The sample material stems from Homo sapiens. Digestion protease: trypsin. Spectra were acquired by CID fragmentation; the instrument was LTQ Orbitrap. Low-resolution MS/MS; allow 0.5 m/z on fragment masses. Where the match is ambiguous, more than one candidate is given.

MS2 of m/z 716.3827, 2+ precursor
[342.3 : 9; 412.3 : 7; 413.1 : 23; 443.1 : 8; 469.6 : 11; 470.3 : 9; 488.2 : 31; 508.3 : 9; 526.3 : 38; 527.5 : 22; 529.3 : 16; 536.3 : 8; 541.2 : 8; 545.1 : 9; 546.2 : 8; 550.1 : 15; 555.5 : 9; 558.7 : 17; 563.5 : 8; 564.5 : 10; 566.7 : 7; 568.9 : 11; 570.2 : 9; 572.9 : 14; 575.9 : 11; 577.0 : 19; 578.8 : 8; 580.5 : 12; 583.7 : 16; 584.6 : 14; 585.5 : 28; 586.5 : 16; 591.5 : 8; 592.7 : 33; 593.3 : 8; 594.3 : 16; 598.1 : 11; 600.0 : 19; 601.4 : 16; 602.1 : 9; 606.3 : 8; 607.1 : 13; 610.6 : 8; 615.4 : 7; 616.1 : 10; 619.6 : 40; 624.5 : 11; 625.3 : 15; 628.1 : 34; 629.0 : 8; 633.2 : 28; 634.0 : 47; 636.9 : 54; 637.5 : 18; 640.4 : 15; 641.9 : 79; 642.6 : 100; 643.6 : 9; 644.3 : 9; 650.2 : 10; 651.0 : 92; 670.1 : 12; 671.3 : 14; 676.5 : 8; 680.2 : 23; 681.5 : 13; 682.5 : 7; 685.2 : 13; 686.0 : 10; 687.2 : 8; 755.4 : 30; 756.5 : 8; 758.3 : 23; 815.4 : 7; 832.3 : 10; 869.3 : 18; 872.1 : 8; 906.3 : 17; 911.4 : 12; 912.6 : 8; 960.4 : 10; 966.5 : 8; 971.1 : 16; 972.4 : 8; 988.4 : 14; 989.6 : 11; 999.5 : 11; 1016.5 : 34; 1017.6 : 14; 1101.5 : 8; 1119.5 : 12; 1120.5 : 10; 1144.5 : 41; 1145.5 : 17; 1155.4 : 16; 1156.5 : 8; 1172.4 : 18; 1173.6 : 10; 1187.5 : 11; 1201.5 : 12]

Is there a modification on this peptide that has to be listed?
Negative.

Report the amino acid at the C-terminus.
Leucine or isoleucine (L/I).

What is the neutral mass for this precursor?
1430.751 Da = 2 × (m/z − 1.00728).

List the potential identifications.
IAKGGVNDNFQGVL (confident, 99%)

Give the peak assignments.
651.0 -> b13(2+) or y13-18(2+); 1144.5 -> b11; 526.3 -> b6; 1016.5 -> b10; 755.4 -> b8; 869.3 -> b9; 906.3 -> y8; 1145.5 -> b11+i; 640.4 -> b7; 1017.6 -> b10+i; 1119.5 -> y11; 1201.5 -> b12; 999.5 -> b10-17; 1120.5 -> y11+i; 342.3 -> a4; 508.3 -> b6-18; 756.5 -> b8+i; 615.4 -> y12-18(2+)

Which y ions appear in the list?
y8 and y11.